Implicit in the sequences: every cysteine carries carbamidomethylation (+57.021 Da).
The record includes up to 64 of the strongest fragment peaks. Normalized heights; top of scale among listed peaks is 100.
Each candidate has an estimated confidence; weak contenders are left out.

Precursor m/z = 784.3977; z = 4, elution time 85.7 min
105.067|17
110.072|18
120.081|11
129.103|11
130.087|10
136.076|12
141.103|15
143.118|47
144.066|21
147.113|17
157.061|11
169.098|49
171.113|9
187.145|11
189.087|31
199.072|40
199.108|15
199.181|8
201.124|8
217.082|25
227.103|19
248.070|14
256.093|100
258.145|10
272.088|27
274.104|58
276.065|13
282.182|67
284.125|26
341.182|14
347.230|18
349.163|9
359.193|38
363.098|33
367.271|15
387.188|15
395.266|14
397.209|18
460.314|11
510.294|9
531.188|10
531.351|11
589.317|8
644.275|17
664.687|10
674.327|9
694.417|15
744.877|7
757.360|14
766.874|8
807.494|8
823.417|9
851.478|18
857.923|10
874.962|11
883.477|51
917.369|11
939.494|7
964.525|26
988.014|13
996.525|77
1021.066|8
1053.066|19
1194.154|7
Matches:
1. DTGISCDPALLPEPNHVM(ox)LNHLYALSIK: 90%
PTMs: oxidation on M18
Calculated mass: 3133.5576 Da
Bonds covered: 13 of 27
Protein match: 5'-AMP-activated protein kinase subunit beta-1 (PRKAB1, Q9Y478)
Taxon: Homo sapiens
Neutral mass: 3133.562 Da
Assignments:
  256.093 b_3-H2O
  996.525 y_17(2+)
  282.182 internal PAL
  274.104 b_3
  883.477 y_15(2+)
  169.098 internal PA
  143.118 internal GI-CO
  199.072 b_2-H2O
  359.193 a_4
  363.098 internal SCD
  189.087 a_2
  284.125 internal DPA
  964.525 y_17-CH4SO(2+)
  217.082 b_2
  1053.066 y_18(2+)
  227.103 internal PE
  110.072 immonium H
  347.230 y_3
  397.209 internal DPAL
  851.478 y_15-CH4SO(2+)
  147.113 y_1
  199.108 internal PE-CO
  387.188 b_4
  141.103 internal PA-CO
  694.417 y_6
  395.266 internal PALL
  248.070 internal SC
  988.014 y_17-NH3(2+)
  276.065 internal CD
  136.076 immonium Y
  129.103 y_1-H2O
  874.962 y_15-NH3(2+)
  917.369 b_9
  531.351 y_5
  460.314 y_4
  258.145 internal GIS
  664.687 y_17(3+)
  130.087 y_1-NH3
  349.163 internal PNH
  171.113 internal GI
  674.327 internal PEPNHV
  589.317 y_15(3+)
  201.124 internal IS
  807.494 y_7
  1021.066 y_18-CH4SO(2+)

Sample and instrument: The sample under study is from Homo sapiens. The sample: strain: U2OS; material: cells; treatment: MG132 (proteasome inhibitor); dose: 10 µM; time: 4 h; medium: DMEM with 10% fetal bovine serum; extract: diGly (K-ε-GG) antibody enrichment; fraction: pool P2. The proteins were cleaved with trypsin. MS instrument: Q Exactive | fragmentation: HCD.